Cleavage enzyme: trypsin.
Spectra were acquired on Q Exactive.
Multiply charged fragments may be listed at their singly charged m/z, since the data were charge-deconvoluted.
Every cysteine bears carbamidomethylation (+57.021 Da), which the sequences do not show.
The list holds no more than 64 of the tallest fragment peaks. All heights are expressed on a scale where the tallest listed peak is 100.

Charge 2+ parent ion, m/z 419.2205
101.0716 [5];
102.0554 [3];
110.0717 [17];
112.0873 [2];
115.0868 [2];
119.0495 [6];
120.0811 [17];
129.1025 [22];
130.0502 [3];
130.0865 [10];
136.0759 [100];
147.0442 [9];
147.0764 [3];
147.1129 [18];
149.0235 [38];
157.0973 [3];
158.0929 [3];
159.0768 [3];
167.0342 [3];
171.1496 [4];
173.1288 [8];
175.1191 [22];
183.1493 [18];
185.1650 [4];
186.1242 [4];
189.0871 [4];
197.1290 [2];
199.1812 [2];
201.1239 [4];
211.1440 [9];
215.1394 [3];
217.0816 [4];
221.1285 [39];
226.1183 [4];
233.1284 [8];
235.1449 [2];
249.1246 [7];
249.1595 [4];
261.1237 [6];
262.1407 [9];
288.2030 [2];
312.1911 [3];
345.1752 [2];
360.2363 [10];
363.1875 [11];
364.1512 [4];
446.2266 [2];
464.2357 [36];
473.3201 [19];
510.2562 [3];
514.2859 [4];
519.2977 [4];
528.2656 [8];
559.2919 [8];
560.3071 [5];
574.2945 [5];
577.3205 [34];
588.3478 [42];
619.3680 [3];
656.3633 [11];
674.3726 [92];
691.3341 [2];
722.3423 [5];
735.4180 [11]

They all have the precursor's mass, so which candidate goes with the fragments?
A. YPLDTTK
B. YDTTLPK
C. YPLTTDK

Selected: C, YPLTTDK.

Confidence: 99%
Ions assigned: 147.1129 is y_1 | 262.1407 is y_2 | 363.1875 is y_3 | 464.2357 is y_4 | 577.3205 is y_5 | 674.3726 is y_6 | 261.1237 is b_2 | 691.3341 is b_6 | 129.1025 is y_1-H2O | 130.0865 is y_1-NH3 | 345.1752 is y_3-H2O | 446.2266 is y_4-H2O | 656.3633 is y_6-H2O | 233.1284 is a_2 | 183.1493 is int(PL-CO) | 189.0871 is int(TD-CO) | 197.1290 is int(LT-H2O) | 211.1440 is int(PL) | 215.1394 is int(LT) | 217.0816 is int(TD) | 312.1911 is int(PLT) | 528.2656 is int(PLTTD) | 136.0759 is imm. Y